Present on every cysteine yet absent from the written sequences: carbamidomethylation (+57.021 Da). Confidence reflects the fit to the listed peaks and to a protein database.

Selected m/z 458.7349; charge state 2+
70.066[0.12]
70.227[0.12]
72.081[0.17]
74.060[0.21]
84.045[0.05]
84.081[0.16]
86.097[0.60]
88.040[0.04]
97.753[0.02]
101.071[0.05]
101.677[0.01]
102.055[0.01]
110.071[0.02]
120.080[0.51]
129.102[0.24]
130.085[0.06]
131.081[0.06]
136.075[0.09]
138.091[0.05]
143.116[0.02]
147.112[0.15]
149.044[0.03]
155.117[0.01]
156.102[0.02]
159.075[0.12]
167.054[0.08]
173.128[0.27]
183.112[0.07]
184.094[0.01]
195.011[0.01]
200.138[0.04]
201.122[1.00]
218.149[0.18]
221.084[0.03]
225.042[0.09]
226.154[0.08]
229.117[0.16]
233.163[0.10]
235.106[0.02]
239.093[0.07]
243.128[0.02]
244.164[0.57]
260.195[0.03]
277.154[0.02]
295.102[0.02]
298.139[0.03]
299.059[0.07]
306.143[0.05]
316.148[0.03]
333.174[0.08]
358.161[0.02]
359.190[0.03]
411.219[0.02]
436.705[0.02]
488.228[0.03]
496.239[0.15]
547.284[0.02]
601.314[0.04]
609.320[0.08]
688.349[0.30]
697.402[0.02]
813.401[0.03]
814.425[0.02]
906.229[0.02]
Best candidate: DLSLEDPK, confident
Elemental formula: C39H65N9O16
Calculated monoisotopic mass: 915.4549 Da
Matched intensity: 55%
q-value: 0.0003
Source protein: Beta-mannosidase (SAMN05444388_12126, A0A1M5VZP1)
Location: 575-582
Species: Flavobacterium johnsoniae
Measured neutral mass: 915.455 Da
Annotated peaks:
70.066[0.12] (Imm-P)
70.227[0.12] (unknown)
72.081[0.17] (unknown)
74.060[0.21] (unknown)
84.045[0.05] (Imm-E-18)
84.081[0.16] (Imm-K-17)
86.097[0.60] (Imm-L/I)
88.040[0.04] (a1)
97.753[0.02] (unknown)
101.071[0.05] (unknown)
101.677[0.01] (unknown)
102.055[0.01] (Imm-E)
110.071[0.02] (unknown)
120.080[0.51] (unknown)
129.102[0.24] (y1-18)
130.085[0.06] (y1-17)
131.081[0.06] (unknown)
136.075[0.09] (unknown)
138.091[0.05] (unknown)
143.116[0.02] (unknown)
147.112[0.15] (y1)
149.044[0.03] (unknown)
155.117[0.01] (unknown)
156.102[0.02] (unknown)
159.075[0.12] (unknown)
167.054[0.08] (unknown)
173.128[0.27] (unknown)
183.112[0.07] (unknown)
184.094[0.01] (unknown)
195.011[0.01] (unknown)
200.138[0.04] (unknown)
201.122[1.00] (a2)
218.149[0.18] (unknown)
221.084[0.03] (unknown)
225.042[0.09] (unknown)
226.154[0.08] (y2-18)
229.117[0.16] (b2)
233.163[0.10] (unknown)
235.106[0.02] (unknown)
239.093[0.07] (unknown)
243.128[0.02] (unknown)
244.164[0.57] (y2)
260.195[0.03] (unknown)
277.154[0.02] (unknown)
295.102[0.02] (unknown)
298.139[0.03] (b3-18)
299.059[0.07] (unknown)
306.143[0.05] (unknown)
316.148[0.03] (b3)
333.174[0.08] (unknown)
358.161[0.02] (LED internal)
359.190[0.03] (y3)
411.219[0.02] (b4-18)
436.705[0.02] (unknown)
488.228[0.03] (y4)
496.239[0.15] (unknown)
547.284[0.02] (unknown)
601.314[0.04] (y5)
609.320[0.08] (unknown)
688.349[0.30] (y6)
697.402[0.02] (unknown)
813.401[0.03] (unknown)
814.425[0.02] (unknown)
906.229[0.02] (unknown)

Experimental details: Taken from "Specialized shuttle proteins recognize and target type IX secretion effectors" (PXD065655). The sample comes from Flavobacterium johnsoniae. Sample conditions: strain: CJ1827 (streptomycin-resistant derivative of ATCC 17061); material: cell lysate; medium: Casitone Yeast Extract (CYE); extract: anti-GFP co-immunoprecipitation after DSSO cross-linking. Protease for the digest: trypsin. Source instrument: Q Exactive Plus. The software merged each recognised isotope cluster into one peak at charge 1.